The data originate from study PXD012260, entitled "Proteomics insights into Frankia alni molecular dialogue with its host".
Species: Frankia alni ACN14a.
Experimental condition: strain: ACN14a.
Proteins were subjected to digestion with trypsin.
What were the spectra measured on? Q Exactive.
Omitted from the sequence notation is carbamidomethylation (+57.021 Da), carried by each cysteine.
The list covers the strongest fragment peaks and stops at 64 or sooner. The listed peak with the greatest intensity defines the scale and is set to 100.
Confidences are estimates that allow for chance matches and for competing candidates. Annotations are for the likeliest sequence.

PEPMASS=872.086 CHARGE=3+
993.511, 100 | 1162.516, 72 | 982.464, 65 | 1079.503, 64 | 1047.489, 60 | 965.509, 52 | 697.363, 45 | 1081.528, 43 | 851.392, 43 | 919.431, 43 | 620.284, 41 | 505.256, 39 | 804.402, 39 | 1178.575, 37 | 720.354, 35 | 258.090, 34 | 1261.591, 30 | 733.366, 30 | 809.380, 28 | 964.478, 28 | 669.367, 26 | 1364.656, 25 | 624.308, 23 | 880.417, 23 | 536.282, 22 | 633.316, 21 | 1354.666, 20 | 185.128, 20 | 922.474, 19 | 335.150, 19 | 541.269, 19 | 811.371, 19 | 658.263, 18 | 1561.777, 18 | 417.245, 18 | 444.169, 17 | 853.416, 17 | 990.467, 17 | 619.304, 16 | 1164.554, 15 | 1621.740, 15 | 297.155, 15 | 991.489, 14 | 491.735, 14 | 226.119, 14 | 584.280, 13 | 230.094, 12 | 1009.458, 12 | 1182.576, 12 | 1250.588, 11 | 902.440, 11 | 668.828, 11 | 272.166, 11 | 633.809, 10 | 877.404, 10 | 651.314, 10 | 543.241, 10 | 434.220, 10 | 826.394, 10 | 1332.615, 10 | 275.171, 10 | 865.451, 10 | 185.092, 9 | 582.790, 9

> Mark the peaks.
int(PAG) at 226.119; y3+ at 275.171; int(PAGA) at 297.155; y5+ at 417.245; int(PCW) at 444.169; int(PCWV) at 543.241; b5+ at 584.280; y7+ at 619.304; int(PCWVD) at 658.263; a6+ at 669.367; b6+ at 697.363; y8+ at 720.354; y15++ at 811.371; y9+ at 851.392; b8+ at 865.451; b9+ at 922.474; y10+ at 964.478; b10+ at 993.511; y11+ at 1079.503; y12+ at 1178.575; b12+ at 1250.588; y13+ at 1364.656; y15+ at 1621.740

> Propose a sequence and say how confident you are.
PTRDNIPAGAPCWVDLMTSDAAGAK (confidence 0.99)

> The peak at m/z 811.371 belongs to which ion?
m/z 811.371 = y15++; the last 15 residues (PCWVDLMTSDAAGAK), charge 2+.